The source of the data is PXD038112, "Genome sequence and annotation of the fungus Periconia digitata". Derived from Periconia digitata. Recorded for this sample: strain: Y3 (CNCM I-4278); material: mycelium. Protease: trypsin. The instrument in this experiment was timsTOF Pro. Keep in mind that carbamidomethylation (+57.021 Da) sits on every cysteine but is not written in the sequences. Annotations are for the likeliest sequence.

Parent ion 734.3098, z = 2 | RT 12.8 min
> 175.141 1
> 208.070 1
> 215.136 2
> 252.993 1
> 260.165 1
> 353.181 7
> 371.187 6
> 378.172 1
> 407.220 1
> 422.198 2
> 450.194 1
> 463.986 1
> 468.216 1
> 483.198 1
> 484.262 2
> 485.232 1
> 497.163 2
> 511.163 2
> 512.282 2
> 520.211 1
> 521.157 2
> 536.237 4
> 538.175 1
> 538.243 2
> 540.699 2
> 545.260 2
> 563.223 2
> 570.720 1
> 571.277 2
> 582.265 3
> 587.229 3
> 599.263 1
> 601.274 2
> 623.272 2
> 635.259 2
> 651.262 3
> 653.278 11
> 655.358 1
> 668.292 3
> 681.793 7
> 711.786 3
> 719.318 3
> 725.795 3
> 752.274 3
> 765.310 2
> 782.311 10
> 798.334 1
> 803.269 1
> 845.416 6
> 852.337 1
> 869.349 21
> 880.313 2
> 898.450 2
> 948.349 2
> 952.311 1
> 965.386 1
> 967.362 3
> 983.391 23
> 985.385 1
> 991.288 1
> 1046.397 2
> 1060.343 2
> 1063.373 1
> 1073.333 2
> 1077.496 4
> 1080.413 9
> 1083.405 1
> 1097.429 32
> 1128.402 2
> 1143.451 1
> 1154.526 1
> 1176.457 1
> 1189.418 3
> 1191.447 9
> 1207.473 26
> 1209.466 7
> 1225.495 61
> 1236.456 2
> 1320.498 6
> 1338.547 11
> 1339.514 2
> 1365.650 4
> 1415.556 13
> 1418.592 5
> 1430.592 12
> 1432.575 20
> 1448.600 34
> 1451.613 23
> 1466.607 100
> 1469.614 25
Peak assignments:
mz,ion
538.243,y_4
653.278,y_5 +D
782.311,y_6 +E
869.349,y_7 +S
983.391,y_8 +N
1097.429,y_9 +N
1225.495,y_10 +Q
1338.547,y_11 +I
371.187,b_3 +EIQ
485.232,b_4 +N
599.263,b_5 +N
635.259,y_5-H2O
852.337,y_7-NH3
965.386,y_8-H2O
483.198,y_8-H2O 2+
1080.413,y_9-NH3
540.699,y_9-NH3 2+
1207.473,y_10-H2O
353.181,b_3-H2O
468.216,b_4-NH3
668.292,b_6-H2O
798.334,b_7-NH3
215.136,a_2
571.277,a_5
725.795,parent-NH3 2+
Proposed sequence: EIQNNSEDDFEK
Probability: 99%
Formula: C60H90N16O27
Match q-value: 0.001